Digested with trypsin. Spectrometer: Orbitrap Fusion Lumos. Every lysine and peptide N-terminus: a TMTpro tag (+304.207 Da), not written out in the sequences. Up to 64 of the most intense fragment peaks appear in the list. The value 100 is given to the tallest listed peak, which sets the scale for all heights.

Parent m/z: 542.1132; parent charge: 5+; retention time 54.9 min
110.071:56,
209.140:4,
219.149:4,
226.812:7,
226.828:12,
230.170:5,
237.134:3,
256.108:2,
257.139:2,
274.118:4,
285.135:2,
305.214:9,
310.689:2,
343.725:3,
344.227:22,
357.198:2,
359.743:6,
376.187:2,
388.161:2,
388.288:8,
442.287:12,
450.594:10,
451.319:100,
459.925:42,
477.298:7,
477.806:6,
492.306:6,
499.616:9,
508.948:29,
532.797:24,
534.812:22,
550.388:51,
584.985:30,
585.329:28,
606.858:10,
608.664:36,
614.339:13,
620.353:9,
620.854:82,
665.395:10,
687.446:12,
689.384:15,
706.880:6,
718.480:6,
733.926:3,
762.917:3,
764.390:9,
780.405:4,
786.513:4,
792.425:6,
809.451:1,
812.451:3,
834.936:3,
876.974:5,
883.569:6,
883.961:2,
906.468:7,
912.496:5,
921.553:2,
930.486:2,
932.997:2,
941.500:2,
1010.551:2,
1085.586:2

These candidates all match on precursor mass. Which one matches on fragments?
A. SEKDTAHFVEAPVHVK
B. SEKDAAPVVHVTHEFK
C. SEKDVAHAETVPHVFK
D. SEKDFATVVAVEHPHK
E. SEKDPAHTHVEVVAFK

Candidate A, SEKDTAHFVEAPVHVK. Per candidate, the matched b and y ions number 23 for A, 6 for B, 4 for C, 4 for D and 4 for E.

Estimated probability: 99%
Labelled peaks: {"y1": 451.319, "b6++": 620.854, "immonium H": 110.071, "y2": 550.388, "b7+++": 459.925, "b11+++": 608.664, "b10+++": 584.985, "b8+++": 508.948, "y3++": 344.227, "b4++": 534.812, "b7++": 689.384, "y3": 687.446, "y5++": 442.287, "y9++": 665.395, "whole tag": 305.214, "b3++": 477.298, "y6++": 477.806, "y5": 883.569, "b10++": 876.974, "b11++": 912.496, "internal-VH-CO": 209.140, "y4": 786.513, "internal-VH": 237.134, "y10++": 733.926, "b8++": 762.917, "b9++": 812.451, "internal-HF": 285.135, "internal-FVE": 376.187, "internal-HF-CO": 257.139, "b13++": 1010.551}